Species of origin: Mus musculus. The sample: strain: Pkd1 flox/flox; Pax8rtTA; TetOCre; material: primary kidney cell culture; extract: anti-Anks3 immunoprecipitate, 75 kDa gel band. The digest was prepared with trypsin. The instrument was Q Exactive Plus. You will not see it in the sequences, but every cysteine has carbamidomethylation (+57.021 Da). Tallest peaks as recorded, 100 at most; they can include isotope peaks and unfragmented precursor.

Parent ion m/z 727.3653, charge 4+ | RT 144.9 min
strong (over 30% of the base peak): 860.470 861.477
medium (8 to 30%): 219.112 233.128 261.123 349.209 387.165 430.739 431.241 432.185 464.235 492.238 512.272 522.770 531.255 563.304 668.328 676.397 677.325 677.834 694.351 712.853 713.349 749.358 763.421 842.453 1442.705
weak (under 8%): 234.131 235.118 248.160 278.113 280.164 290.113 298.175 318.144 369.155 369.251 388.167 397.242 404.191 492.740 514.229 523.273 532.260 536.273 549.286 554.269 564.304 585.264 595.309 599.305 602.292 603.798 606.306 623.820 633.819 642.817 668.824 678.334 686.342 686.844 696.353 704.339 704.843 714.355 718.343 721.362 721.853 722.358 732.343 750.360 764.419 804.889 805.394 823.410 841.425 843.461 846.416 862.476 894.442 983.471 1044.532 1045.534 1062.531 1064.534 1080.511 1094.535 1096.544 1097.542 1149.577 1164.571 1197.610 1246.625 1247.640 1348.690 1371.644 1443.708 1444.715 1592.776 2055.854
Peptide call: AFPYGNVAFPHLTSSAPSW(ox)PSLVDTTK, 0.90
Mods: oxidation on W19
Elemental formula: C135H196N32O40
Theoretical neutral mass: 2905.4287 Da
Precursor mass error: +1.2 ppm
Share of listed intensity explained: 71%
Precursor neutral mass: 2905.432 Da
Fragment ions: y2 at 248.160; y3 at 349.209; y4 at 464.235; y5 at 563.304; y6 at 676.397; y7 at 763.421; y8 at 860.470; y8^2 at 430.739; y9 at 1062.531; y10 at 1149.577; y11 at 1246.625; y11^2 at 623.820; y15 at 1592.776; y19^3 at 696.353; b2 at 219.112; b7 at 749.358; b10 at 1064.534; y8-H2O at 842.453; y9-H2O at 1044.532; y9-H2O^2 at 522.770; y13-NH3^2 at 694.351; b7-NH3 at 732.343; b26-H2O^2 at 1371.644; a7 at 721.362; int PY-CO at 233.128; int PH at 235.118; int PY at 261.123; int PSL-H2O at 280.164; int SW(ox) at 290.113; int PSL at 298.175; int PYG at 318.144; int PSW(ox)-H2O at 369.155; int PSW(ox) at 387.165; int PSLV at 397.242; int PYGN at 432.185; int PSLVD at 512.272; int PYGNV at 531.255; int PYGNVA at 602.292; int PY-CO+i at 234.131; int PSW(ox)+i at 388.167; y8^2+i at 431.241; y9-H2O^2+i at 523.273; int PYGNV+i at 532.260; y5+i at 564.304; b7+i at 750.360; y7+i at 764.419; y8-H2O+i at 843.461; y8+i at 861.477; y8+2i at 862.476; y9-H2O+i at 1045.534; y11+i at 1247.640